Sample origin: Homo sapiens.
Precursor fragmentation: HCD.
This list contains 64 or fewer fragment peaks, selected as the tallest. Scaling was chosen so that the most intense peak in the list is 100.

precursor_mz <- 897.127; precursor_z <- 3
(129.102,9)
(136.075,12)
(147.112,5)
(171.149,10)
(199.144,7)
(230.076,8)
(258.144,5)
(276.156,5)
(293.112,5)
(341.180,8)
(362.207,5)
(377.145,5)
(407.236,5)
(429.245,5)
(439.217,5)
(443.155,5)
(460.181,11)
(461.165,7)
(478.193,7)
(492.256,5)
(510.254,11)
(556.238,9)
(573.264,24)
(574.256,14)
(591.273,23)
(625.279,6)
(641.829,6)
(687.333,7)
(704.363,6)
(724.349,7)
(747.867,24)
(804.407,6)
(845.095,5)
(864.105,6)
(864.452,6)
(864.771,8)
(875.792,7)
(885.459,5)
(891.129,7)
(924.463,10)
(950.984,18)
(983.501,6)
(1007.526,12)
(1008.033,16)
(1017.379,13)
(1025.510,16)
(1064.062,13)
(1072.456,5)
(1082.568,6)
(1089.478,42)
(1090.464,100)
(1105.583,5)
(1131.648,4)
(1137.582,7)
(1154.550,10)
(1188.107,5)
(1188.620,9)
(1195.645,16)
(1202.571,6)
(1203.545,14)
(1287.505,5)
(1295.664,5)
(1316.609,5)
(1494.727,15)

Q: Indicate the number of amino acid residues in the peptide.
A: Length: 25 residues.

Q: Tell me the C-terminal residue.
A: The residue is lysine (K).

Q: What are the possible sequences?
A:
- VGGTTM[Oxidation]IIGHVLPDKETSLVDAYEK | almost certain, 99%

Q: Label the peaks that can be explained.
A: 129.102: a2, 136.075: immonium Y, 147.112: y1, 258.144: y2-H2O, 276.156: y2, 341.180: internal-PDK, 407.236: internal-IGHV, 439.217: y3, 492.256: b10(2+), 510.254: y4, 625.279: y5, 641.829: y11(2+), 704.363: b14(2+), 724.349: y6, 747.867: y13(2+), 804.407: y14(2+), 845.095: y23(3+), 864.105: y24(3+), 875.792: prec-CH4SO(3+), 891.129: prec-H2O(3+), 924.463: y8, 950.984: y17(2+), 983.501: b10, 1007.526: y18(2+), 1008.033: y18(2+) 13C, 1025.510: y9, 1064.062: y19(2+), 1082.568: b11, 1105.583: y20-CH4SO(2+), 1131.648: b12-CH4SO, 1137.582: y20(2+), 1154.550: y10, 1188.107: y21(2+), 1195.645: b12, 1295.664: y24(2+), 1494.727: y13